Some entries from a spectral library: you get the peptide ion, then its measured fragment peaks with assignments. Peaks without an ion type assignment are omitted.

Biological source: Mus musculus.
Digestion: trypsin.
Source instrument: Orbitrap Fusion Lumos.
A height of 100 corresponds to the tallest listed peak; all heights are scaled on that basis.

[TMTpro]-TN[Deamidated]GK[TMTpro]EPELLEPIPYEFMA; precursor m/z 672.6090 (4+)
120.08 62 F immonium
136.08 27 Y immonium
221.10 11 y2
305.21 23 intact tag
340.19 9 internal PEL
390.17 46 internal PYE
406.26 11 b1
440.18 4 internal YEF
521.29 33 b2
537.23 13 internal PYEF
561.33 5 b5-H2O²⁺
619.37 6 internal GK[TMTpro]E
992.60 4 b4-H2O
1010.61 24 b4
1111.66 17 a5
1139.66 84 b5
1337.76 18 a7
1347.74 4 b7-H2O
1365.75 100 b7
1450.84 18 a8
1478.83 49 b8
1563.92 4 a9
1591.92 16 b9
1702.95 4 b10-H2O
1720.96 29 b10
1818.01 4 b11
Match probability: 0.99

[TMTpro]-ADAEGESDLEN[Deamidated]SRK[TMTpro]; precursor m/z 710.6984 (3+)
159.08 2 internal DA-CO
187.07 5 internal DA
244.14 6 internal SR
304.21 2 y2²⁺
305.21 20 intact tag
348.26 5 a1
376.25 8 b1
396.24 2 y4-H2O²⁺
451.32 19 y1
491.28 22 b2
534.32 22 a3
562.32 12 b3
590.39 2 y2-NH3
663.36 2 a4
677.43 9 y3-NH3
691.36 13 b4
694.45 100 y3
720.37 2 y10²⁺
748.38 7 b5
792.45 3 y4-NH3
809.48 14 y4
877.42 6 b6
938.52 2 y5
964.45 2 b7
1051.61 12 y6
1061.47 2 b8-H2O
1079.48 16 b8
1192.56 2 b9
1253.67 3 y8
1321.60 2 b10
1436.63 7 b11
1439.73 4 y10
1639.81 4 y12
2130.08 5 parent
Match probability: 0.99

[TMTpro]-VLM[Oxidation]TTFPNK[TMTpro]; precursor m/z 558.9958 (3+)
120.08 38 F immonium
212.10 6 internal PN
305.21 28 intact tag
376.29 14 a1
404.28 59 b1
451.32 87 y1
489.37 3 a2
517.37 97 b2
548.34 9 y2-NH3
565.36 48 y2
600.40 13 b3-CH4SO
645.39 12 y3-NH3
662.42 100 y3
664.40 36 b3
701.45 5 b4-CH4SO
747.44 7 b4-H2O
765.45 7 b4
802.50 4 b5-CH4SO
809.48 7 y4
848.49 13 b5-H2O
866.50 8 b5
Match probability: 0.99

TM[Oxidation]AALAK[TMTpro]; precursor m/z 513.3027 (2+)
185.09 17 b2-CH4SO
231.08 6 b2-H2O
249.09 79 b2
256.13 20 b3-CH4SO
290.12 8 internal M[Oxidation]AA
302.12 14 b3-H2O
305.21 53 intact tag
320.13 77 b3
363.17 6 a4
373.15 5 b4-H2O
391.16 12 b4
451.32 100 y1
522.36 75 y2
635.44 27 y3
706.48 13 y4
777.52 20 y5
Match probability: 0.99

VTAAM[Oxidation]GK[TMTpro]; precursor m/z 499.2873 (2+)
115.09 5 internal AA-CO
143.08 7 internal AA
145.10 7 internal TA-CO
155.08 8 internal TA-H2O
173.09 13 internal TA
173.13 13 a2
183.11 53 b2-H2O
201.12 11 b2
205.06 2 internal M[Oxidation]G
219.08 6 internal AM[Oxidation]
226.12 6 internal TAA-H2O
244.13 10 internal TAA
254.15 38 b3-H2O
272.16 5 b3
305.21 13 intact tag
331.71 19 y4-CH4SO²⁺
343.20 4 b4
363.71 2 y4²⁺
391.17 1 internal TAAM[Oxidation]
451.32 28 y1
490.33 1 y2-H2O
508.34 100 y2
591.38 73 y3-CH4SO
655.38 12 y3
662.41 18 y4-CH4SO
726.41 6 y4
733.45 9 y5-CH4SO
797.45 3 y5
834.50 1 y6-CH4SO
Match probability: 0.99